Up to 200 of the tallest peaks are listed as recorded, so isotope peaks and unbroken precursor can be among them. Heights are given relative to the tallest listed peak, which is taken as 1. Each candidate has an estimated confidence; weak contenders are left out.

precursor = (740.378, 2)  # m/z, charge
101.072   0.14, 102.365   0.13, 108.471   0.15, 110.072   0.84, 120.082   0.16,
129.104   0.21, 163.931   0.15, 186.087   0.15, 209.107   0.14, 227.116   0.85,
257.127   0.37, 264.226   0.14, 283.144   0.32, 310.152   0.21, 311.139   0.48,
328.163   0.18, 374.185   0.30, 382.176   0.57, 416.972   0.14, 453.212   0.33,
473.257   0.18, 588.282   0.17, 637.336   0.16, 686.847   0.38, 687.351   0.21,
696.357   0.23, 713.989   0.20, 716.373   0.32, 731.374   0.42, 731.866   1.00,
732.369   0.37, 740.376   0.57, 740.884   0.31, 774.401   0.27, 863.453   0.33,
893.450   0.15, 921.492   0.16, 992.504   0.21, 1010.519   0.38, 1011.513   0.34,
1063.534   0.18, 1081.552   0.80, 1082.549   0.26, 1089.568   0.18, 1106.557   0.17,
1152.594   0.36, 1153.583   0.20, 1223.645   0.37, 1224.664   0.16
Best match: QGAAAAFFKDVFHA [0.99]
Chemical formula: C70H98N18O18 | Calculated monoisotopic mass: 1478.7306 Da | Matched intensity: 80% | Cleavages seen: 11 of 13 | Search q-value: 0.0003 | Precursor neutral mass: 1478.741 Da | Peptide ends: one end was not made by the enzyme | Order not shown by the fragments: Q1-G2, H13-A14
Explained peaks: 227.116 [y2]; 374.185 [y3]; 473.257 [y4]; 588.282 [y5]; 716.373 [y6]; 863.453 [y7]; 1010.519 [y8]; 1081.552 [y9]; 1152.594 [y10]; 1223.645 [y11]; 186.087 [b2]; 257.127 [b3]; 328.163 [b4]; 1106.557 [b11]; 209.107 [y2-H2O]; 992.504 [y8-H2O]; 1063.534 [y9-H2O]; 310.152 [b4-H2O]; 311.139 [b4-NH3]; 382.176 [b5-NH3]; 453.212 [b6-NH3]; 686.847 [b13-H2O^2+]; 101.072 [a1]; 731.374 [prec-H2O^2+]; 731.866 [prec-NH3^2+]; 740.376 [prec^2+]; 110.072 [immonium H]; 120.082 [immonium F]; 687.351 [b13-H2O^2+ isotope]; 732.369 [prec-NH3^2+ isotope]; 740.884 [prec^2+ isotope]; 1011.513 [y8 isotope]; 1082.549 [y9 isotope]

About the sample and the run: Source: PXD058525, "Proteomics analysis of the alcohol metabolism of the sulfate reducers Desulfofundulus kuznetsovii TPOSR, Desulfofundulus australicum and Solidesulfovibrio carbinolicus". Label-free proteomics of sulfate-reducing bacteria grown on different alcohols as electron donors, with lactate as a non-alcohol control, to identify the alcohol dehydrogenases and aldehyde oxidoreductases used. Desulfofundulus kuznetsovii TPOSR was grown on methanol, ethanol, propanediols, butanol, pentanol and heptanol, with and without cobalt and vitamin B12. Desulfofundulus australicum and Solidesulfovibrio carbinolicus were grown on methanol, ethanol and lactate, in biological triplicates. The sample: material: cells; genotype: wild type; treatment: electron donor: ethanol; dose: 20 mM; medium: sulfate basal medium with cobalt and vitamin B12; time: mid-exponential phase. Protease used: trypsin. Mass spectrometer Orbitrap Exploris 480, fragmentation HCD.